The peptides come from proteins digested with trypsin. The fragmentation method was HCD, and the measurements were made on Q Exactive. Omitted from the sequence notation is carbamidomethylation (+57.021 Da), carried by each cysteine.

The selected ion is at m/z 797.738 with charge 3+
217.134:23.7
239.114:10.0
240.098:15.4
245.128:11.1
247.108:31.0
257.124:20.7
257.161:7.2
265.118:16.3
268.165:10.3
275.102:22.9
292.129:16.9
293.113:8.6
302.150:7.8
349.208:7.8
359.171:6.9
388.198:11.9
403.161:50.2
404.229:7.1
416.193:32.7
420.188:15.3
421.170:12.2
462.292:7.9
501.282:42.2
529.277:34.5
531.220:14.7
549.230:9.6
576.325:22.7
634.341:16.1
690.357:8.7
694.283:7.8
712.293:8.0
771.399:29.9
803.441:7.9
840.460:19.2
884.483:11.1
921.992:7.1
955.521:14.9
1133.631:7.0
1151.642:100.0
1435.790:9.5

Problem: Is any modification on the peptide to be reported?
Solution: The answer is no.

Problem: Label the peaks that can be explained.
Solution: 217.13 is internal PF-CO; 245.13 is internal PF; 257.12 is internal QQ; 265.12 is a2; 268.17 is internal GIP; 275.10 is b2-H2O; 292.13 is internal YQ; 293.11 is b2; 302.15 is internal PFG; 349.21 is y3; 359.17 is internal PFGG; 403.16 is b3-H2O; 416.19 is internal PFGGG; 420.19 is internal YQQ; 421.17 is b3; 462.29 is y4; 529.28 is internal PFGGGI; 531.22 is b4-H2O; 549.23 is b4; 576.33 is y11++; 634.34 is y6; 694.28 is b5-H2O; 712.29 is b5; 771.40 is y7; 840.46 is y17++; 884.48 is y8; 921.99 is y18++; 955.52 is y9; 1133.63 is y11-H2O; 1151.64 is y11; 1435.79 is y15

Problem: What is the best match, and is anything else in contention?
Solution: EYQQYPFGGGIPVAIHGDITTK (confidence 99%)

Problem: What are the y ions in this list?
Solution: y3, y4, y6, y7, y8, y9, y11, y15, y17 and y18.

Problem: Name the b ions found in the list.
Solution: b2, b3, b4 and b5.